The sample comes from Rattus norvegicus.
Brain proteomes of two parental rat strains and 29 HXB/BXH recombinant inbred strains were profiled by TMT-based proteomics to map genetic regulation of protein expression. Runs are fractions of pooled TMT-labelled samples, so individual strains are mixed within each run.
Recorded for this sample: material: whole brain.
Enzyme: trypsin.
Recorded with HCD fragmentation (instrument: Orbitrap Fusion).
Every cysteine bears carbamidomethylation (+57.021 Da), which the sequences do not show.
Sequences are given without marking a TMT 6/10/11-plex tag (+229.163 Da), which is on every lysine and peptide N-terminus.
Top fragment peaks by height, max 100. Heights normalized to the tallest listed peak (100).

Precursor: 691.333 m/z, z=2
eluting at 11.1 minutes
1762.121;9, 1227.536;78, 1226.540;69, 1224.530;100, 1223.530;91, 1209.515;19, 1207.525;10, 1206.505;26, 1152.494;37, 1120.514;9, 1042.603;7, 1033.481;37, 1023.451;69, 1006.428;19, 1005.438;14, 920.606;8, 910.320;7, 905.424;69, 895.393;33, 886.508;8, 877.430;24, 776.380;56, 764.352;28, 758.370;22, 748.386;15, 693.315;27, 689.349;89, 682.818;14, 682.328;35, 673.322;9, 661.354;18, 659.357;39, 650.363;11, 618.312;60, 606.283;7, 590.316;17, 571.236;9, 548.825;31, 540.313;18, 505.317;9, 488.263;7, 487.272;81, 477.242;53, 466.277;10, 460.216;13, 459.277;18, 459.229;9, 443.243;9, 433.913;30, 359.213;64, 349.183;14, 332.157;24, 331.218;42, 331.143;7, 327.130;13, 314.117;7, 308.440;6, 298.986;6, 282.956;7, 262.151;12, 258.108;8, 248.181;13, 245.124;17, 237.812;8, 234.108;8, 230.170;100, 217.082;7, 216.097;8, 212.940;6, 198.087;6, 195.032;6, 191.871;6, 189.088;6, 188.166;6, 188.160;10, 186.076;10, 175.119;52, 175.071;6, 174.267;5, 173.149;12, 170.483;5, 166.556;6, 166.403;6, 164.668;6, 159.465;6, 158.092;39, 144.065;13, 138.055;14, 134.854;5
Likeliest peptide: EQMASEQSSR
Estimated probability: 99%
Explained intensity: 60%
Backbone bonds with an ion: 9 of 9
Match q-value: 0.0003
Organism: Rattus norvegicus
Observed mass: 1380.651 Da
Residues the ladder does not order: none
What each peak is:
mz,ion
158.092,y1-NH3
175.071,int(SS)
175.119,y1
189.088,int(SE-CO)
198.087,int(QS-H2O)
216.097,int(QS)
217.082,int(SE)
230.170,cleaved tag
245.124,y2-NH3
258.108,int(EQ)
262.151,y2
331.143,int(QMA)
331.218,a1
332.157,y3-NH3
349.183,y3
359.213,b1
459.229,y4-H2O
459.277,a2
460.216,y4-NH3
477.242,y4
487.272,b2
590.316,a3
606.283,y5
618.312,b3
661.354,a4
682.328,p-H2O++
682.818,p-NH3++
689.349,b4
693.315,y6
748.386,a5
758.370,b5-H2O
764.352,y7
776.380,b5
877.430,a6
895.393,y8
905.424,b6
1005.438,y9-H2O
1006.428,y9-NH3
1023.451,y9
1033.481,b7
1120.514,b8